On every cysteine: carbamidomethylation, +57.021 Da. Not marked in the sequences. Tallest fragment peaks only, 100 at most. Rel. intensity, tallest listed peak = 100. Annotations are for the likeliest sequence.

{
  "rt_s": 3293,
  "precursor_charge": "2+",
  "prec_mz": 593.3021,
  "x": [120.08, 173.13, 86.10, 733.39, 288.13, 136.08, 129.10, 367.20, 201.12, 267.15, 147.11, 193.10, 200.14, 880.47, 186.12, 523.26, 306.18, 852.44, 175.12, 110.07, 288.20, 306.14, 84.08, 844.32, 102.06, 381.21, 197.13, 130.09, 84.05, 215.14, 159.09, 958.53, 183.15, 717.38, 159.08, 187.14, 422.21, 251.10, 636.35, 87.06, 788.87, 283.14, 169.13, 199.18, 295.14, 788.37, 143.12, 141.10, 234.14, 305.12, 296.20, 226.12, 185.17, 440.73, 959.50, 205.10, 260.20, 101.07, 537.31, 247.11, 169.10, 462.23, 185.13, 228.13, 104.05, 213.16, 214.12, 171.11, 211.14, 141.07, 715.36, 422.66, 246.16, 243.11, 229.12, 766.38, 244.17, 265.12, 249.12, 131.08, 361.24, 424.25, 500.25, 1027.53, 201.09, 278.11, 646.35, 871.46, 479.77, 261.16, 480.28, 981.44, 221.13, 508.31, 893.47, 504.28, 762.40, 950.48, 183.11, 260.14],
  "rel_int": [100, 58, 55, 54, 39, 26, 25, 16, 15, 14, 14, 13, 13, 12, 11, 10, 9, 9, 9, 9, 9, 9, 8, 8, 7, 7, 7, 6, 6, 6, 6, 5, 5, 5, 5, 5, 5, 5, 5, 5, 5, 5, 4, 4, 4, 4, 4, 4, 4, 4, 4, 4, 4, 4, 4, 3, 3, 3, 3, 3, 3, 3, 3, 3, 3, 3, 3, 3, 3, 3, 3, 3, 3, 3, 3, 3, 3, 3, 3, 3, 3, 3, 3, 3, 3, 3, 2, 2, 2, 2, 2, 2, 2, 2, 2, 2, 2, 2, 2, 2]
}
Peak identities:
147.11	y1 +K
234.14	y2 +S
422.21	y4 +GM
523.26	y5 +T
733.39	y7 +PL
367.20	y7²⁺
880.47	y8 +F
440.73	y8²⁺
1027.53	y9 +F
159.08	b2 +GT
306.14	b3 +F
129.10	y1-H2O
130.09	y1-NH3
141.07	b2-H2O
288.13	b3-H2O
131.08	a2
183.15	int. PL-CO
187.14	int. LT-CO
197.13	int. LT-H2O
211.14	int. PL
215.14	int. LT
221.13	int. TF-CO
249.12	int. TF
267.15	int. FF-CO
295.14	int. FF
500.25	int. PLTGM
84.08	immonium K-NH3
86.10	immonium L/I
104.05	immonium M
120.08	immonium F
Proposed sequence: GTFFPLTGMSK
Estimated probability: 0.99
Mods: none; Elemental formula: C55H84N12O15S; Cleavages seen: 7 of 10; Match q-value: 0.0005; From protein: arginine kinase (PSYICH_LOCUS4145, A0A9P0CNS8); Position in protein: 165-175

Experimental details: Organism: Psylliodes chrysocephalus. The sample: material: whole body, adult females (pool of 4). The peptides result from digestion with trypsin. MS/MS on Q Exactive, fragmentation by HCD.